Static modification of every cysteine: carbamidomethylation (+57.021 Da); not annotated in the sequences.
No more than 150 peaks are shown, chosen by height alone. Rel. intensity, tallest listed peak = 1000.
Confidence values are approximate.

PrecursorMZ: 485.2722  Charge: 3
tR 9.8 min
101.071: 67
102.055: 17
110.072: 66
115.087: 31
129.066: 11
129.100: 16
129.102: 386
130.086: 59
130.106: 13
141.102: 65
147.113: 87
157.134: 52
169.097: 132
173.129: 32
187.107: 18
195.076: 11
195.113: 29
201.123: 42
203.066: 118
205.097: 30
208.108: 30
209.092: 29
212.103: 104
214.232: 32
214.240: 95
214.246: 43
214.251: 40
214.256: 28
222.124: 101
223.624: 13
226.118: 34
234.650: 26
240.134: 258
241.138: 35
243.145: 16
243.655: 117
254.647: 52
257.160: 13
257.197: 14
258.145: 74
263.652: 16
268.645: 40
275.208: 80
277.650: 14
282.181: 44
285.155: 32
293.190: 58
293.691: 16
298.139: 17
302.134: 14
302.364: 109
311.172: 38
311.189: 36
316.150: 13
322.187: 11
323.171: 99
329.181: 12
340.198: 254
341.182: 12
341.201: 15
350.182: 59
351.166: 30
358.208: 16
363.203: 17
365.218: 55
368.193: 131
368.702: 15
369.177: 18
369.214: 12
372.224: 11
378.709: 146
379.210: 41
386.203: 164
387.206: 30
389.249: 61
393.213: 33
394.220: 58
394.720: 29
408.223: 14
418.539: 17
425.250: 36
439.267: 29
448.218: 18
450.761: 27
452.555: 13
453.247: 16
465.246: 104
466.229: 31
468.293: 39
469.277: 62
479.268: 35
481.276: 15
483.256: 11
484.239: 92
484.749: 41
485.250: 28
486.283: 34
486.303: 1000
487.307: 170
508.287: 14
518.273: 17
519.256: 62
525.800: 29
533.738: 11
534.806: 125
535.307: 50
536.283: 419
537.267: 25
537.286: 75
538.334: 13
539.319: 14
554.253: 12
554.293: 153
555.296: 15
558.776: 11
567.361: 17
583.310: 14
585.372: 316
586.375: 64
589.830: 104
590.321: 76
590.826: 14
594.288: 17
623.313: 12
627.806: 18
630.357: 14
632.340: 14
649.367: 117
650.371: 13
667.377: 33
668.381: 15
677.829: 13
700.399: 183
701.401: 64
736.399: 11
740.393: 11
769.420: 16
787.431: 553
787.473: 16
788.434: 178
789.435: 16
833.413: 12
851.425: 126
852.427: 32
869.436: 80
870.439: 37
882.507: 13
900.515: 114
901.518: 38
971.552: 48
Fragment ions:
mz,ion
787.431,y7
536.283,b5-H2O
129.102,y1-H2O
585.372,y5
240.134,b2-H2O
340.198,int(PNK)
700.399,y6
788.434,y7 13C
386.203,b3
554.293,b5
169.097,int(PA)
368.193,b3-H2O
851.425,b8-H2O
534.806,y10++
203.066,int(SD)
243.655,y4++
649.367,b6-H2O
900.515,y8
212.103,int(PN)
589.830,y11-H2O++
465.246,b4-H2O
484.239,int(PAISD)
147.113,y1
275.208,y2
869.436,b8
590.321,y11-NH3++
537.286,b5-H2O 13C
258.145,b2
101.071,Q immonium
141.102,int(PA-CO)
586.375,y5 13C
701.401,y6 13C
469.277,y4-NH3
389.249,y3
130.086,y1-NH3
394.220,y7++
293.190,y5++
535.307,y10++ 13C
971.552,y9
282.181,int(PAI)
201.123,int(IS)
268.645,b5-H2O++
468.293,y4-H2O
311.172,int(VPN)
901.518,y8 13C
870.439,b8 13C
425.250,int(KQPA)
479.268,prec-H2O+++
241.138,b2-H2O 13C
226.118,int(QP)
667.377,b6
173.129,int(IS-CO)
852.427,b8-H2O 13C
466.229,b4-NH3
387.206,b3 13C
439.267,int(VPNK)
525.800,y10-H2O++
394.720,y7++ 13C
450.761,y8++
537.267,b5-NH3
369.177,b3-NH3
298.139,int(ISD-H2O)
102.055,a1
769.420,y7-H2O
789.435,y7 13C2
243.145,int(NK)
358.208,a3
293.691,y5++ 13C
555.296,b5 13C
368.702,b7-H2O++
668.381,b6 13C
341.201,int(PNK) 13C
277.650,b5++
302.134,int(SDV)
590.826,y11-NH3++ 13C
257.197,y2-H2O
583.310,int(PAISDV)
257.160,int(KQ)
316.150,int(ISD)
130.106,y1-H2O 13C
882.507,y8-H2O
650.371,b6-H2O 13C
369.214,int(PAIS)
372.224,y3-NH3
736.399,b7-H2O
483.256,b4
Match: EKQPAISDVPNKK
Estimated probability: 0.99
Alternative assignments: none
Mods: none; Formula: C63H108N18O21; Calculated monoisotopic mass: 1452.7936 Da; Share of listed intensity explained: 67%; Backbone bonds with an ion: 11 of 12; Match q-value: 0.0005; Measured neutral mass: 1452.795 Da; Order not fixed by the main ion series: E1-K2

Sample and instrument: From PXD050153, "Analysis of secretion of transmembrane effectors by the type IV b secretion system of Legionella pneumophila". Material from Legionella pneumophila was analysed. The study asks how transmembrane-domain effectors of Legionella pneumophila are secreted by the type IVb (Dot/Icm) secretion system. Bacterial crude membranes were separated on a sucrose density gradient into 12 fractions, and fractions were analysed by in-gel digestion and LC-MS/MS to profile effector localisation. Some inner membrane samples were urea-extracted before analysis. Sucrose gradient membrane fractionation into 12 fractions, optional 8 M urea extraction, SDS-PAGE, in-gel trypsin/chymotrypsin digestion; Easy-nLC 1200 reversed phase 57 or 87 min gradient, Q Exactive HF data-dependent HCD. Cleaved with trypsin. Fragmentation = HCD.